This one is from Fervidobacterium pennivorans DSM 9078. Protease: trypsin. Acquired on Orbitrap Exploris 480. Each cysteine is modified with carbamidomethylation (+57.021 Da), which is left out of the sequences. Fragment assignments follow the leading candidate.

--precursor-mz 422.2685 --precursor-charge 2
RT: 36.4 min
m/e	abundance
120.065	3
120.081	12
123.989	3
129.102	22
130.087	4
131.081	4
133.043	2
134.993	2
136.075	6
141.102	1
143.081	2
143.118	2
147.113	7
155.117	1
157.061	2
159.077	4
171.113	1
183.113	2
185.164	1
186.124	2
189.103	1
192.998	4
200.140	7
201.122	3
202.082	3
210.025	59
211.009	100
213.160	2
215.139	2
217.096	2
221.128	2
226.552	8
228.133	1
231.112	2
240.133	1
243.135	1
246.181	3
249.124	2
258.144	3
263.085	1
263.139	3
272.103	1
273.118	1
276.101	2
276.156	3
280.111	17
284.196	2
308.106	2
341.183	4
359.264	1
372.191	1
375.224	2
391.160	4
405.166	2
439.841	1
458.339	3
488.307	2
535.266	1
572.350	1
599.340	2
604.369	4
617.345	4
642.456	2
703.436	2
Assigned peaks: 147.11 -> y1 | 246.18 -> y2 | 359.26 -> y3 | 458.34 -> y4 | 642.46 -> y6 | 202.08 -> b2 | 273.12 -> b3 | 129.10 -> y1-H2O | 130.09 -> y1-NH3
Top hit: SNAIVIVK
Conf.: 90%
Alternative assignments: none in contention
Modifications: none
Theoretical neutral mass: 842.5226 Da
Error: -0.1 ppm
Share of listed intensity explained: 13%
Organism: Fervidobacterium pennivorans
Residues whose order the peaks leave open: S1-N2